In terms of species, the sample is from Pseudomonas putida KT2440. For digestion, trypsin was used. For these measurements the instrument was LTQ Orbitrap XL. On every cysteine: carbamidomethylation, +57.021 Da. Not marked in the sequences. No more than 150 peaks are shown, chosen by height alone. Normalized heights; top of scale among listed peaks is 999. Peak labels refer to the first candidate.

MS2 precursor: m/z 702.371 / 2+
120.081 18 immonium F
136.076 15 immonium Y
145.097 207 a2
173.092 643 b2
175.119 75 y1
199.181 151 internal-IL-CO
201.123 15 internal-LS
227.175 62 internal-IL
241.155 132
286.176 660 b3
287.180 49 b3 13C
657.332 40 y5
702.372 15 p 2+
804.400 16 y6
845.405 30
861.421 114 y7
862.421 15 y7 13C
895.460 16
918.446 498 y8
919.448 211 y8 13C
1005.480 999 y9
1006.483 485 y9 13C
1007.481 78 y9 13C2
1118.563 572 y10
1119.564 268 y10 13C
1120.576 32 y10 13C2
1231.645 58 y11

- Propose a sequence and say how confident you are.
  {"TAILSGGFTYFAR": "confident"}

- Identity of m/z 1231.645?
  The identity of the m/z 1231.645 peak is y11: the last 11 residues (ILSGGFTYFAR), charge 1+.

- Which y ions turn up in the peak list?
  y1, y5, y6, y7, y8, y9, y10 and y11.